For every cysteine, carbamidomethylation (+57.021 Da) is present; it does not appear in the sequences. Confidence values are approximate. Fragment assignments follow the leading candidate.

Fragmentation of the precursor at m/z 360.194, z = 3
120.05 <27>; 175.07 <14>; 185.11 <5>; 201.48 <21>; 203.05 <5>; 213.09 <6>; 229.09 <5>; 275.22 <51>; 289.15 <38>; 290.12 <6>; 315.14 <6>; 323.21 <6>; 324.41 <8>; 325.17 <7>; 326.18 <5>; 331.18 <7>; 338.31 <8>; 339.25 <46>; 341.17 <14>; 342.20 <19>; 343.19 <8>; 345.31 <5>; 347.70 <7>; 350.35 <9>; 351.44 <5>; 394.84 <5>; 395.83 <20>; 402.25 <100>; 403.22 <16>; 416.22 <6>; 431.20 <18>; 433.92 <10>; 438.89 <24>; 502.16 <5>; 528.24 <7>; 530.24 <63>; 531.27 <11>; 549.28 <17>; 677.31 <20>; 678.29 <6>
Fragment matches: 402.25 [y3]; 530.24 [b5]; 275.22 [y4^2]; 339.25 [b6^2]; 289.15 [y2]; 120.05 [Imm-F]; 438.89 [y7^2]; 395.83 [b7^2]; 677.31 [b6]; 431.20 [b4]; 549.28 [y4]; 403.22 [y3 isotope]; 175.07 [y1]; 531.27 [b5 isotope]; 678.29 [b6 isotope]; 185.11 [b2-18]; 203.05 [b2]
Match: AMVEVFLNR, 99%
Formula: C48H79N13O13S
Theoretical neutral mass: 1077.5641 Da
Matched intensity: 72%
Bonds covered: 6 of 8
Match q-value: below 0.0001
Observed mass: 1077.560 Da

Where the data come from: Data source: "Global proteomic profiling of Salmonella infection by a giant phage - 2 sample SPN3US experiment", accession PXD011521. The proteins had been digested by trypsin. Acquired on LTQ Orbitrap Velos. Fragment tolerance: 0.5 m/z.